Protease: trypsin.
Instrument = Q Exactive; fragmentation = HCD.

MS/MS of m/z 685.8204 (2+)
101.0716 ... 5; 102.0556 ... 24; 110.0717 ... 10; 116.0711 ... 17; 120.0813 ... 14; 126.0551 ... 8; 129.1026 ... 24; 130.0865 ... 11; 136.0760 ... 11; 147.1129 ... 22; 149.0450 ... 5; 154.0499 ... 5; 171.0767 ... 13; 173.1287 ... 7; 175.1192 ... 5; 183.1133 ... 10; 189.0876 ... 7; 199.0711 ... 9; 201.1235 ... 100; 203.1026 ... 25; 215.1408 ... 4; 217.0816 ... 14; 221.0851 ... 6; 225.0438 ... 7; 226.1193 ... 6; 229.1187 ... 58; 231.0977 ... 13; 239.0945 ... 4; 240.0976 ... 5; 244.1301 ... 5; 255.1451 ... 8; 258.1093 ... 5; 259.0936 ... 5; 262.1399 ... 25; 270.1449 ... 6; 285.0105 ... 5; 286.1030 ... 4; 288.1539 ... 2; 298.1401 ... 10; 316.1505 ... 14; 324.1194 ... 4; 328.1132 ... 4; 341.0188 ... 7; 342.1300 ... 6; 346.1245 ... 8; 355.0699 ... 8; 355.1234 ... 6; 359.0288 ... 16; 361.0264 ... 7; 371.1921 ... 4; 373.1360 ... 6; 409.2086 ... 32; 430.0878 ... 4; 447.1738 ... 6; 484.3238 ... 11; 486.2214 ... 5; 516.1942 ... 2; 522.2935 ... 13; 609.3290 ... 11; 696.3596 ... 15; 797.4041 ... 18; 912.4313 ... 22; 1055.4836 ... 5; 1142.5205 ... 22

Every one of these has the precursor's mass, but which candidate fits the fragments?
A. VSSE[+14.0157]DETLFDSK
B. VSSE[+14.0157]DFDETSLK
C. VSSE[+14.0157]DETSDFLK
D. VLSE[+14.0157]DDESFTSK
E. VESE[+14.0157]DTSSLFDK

E
Ion types: b and y; matched: 2 for A, 1 for B, 3 for C, 1 for D and 12 for E.

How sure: 90%
What each peak is: 102.06 immonium E, 120.08 immonium F, 129.10 y1-H2O, 130.09 y1-NH3, 147.11 y1, 171.08 int. TS-H2O, 189.09 int. TS, 199.07 int. ES-H2O, 201.12 a2, 203.10 int. SE[+14.0157]-CO, 217.08 int. ES, 229.12 b2, 231.10 int. SE[+14.0157], 244.13 y2-H2O, 259.09 int. E[+14.0157]D, 262.14 y2, 288.15 a3, 298.14 b3-H2O, 316.15 b3, 328.11 int. SE[+14.0157]D-H2O, 346.12 int. SE[+14.0157]D, 409.21 y3, 447.17 int. SE[+14.0157]DT, 522.29 y4, 609.33 y5, 696.36 y6, 797.40 y7, 912.43 y8, 1055.48 y9, 1142.52 y10